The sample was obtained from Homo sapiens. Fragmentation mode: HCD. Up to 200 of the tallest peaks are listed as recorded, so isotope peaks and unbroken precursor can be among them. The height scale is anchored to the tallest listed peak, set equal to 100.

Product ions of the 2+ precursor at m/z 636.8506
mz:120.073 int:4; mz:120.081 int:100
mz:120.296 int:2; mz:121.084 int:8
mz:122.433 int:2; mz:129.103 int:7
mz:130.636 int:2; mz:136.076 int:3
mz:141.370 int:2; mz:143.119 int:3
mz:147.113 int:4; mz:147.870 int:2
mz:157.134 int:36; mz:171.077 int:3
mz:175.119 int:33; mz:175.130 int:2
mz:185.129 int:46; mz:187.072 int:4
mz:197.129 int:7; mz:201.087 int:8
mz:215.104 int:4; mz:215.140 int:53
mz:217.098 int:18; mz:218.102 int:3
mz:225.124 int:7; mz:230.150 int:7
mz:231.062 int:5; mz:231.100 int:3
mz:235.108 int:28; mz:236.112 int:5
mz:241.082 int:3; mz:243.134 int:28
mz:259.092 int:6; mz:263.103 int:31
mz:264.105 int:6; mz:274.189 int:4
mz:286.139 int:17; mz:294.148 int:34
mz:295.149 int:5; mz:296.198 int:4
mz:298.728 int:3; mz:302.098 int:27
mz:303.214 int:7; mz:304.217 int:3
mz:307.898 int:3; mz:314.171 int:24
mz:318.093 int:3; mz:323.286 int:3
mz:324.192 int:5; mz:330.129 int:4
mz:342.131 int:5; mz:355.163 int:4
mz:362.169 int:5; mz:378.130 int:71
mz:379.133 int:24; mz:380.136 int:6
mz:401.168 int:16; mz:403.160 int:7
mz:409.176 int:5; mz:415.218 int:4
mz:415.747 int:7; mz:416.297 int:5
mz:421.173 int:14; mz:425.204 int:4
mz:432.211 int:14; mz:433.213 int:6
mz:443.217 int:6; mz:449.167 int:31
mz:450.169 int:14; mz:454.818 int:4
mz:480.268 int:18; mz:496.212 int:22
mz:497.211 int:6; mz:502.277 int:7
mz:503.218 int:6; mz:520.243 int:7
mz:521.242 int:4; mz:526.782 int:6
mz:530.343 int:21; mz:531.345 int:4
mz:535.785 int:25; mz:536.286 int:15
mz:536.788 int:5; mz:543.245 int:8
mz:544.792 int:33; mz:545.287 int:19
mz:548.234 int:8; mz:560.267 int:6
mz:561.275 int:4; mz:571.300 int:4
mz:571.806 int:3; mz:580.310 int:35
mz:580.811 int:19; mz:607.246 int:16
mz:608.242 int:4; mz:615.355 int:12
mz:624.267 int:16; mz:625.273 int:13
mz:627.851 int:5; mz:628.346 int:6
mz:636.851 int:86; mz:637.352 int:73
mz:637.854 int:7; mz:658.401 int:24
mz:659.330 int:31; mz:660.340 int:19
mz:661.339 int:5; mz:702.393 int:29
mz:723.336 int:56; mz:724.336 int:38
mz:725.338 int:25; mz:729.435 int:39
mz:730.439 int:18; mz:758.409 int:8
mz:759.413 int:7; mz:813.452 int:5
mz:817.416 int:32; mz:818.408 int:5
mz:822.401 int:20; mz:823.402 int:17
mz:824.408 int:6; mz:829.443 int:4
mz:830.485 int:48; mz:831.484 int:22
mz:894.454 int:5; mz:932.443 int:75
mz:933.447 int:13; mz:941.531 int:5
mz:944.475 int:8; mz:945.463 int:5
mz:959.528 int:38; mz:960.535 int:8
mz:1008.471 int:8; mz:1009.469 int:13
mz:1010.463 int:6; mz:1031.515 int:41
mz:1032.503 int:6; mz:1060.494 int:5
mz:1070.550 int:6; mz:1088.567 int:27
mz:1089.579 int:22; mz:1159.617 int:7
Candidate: LAEETAQNLKR (99%)
PTMs: none
Formula: C53H93N17O19
Precursor error: +2.6 ppm
Matched intensity: 37%
Protein: Exocyst complex component 8 (EXOC8, Q8IYI6)
Location: 51-61
Taxon: Homo sapiens
Measured neutral mass: 1271.687 Da
Labelled peaks: [(175.12, "y1"), (303.21, "y2"), (416.30, "y3"), (530.34, "y4"), (658.40, "y5"), (729.44, "y6"), (830.49, "y7"), (415.75, "y7++"), (959.53, "y8"), (480.27, "y8++"), (1088.57, "y9"), (544.79, "y9++"), (1159.62, "y10"), (580.31, "y10++"), (185.13, "b2"), (314.17, "b3"), (443.22, "b4"), (813.45, "y7-NH3"), (941.53, "y8-H2O"), (1070.55, "y9-H2O"), (535.79, "y9-H2O++"), (571.30, "y10-H2O++"), (425.20, "b4-H2O"), (157.13, "a2"), (415.22, "a4"), (627.85, "p-H2O++"), (628.35, "p-NH3++"), (636.85, "p++"), (330.13, "internal-AEE"), (531.35, "y4 isotope"), (536.29, "y9-H2O++ isotope"), (536.79, "y9-H2O++ 2nd isotope"), (571.81, "y10-H2O++ isotope"), (580.81, "y10++ isotope"), (637.35, "p++ isotope"), (637.85, "p++ 2nd isotope"), (730.44, "y6 isotope"), (831.48, "y7 isotope"), (960.54, "y8 isotope"), (1089.58, "y9 isotope")]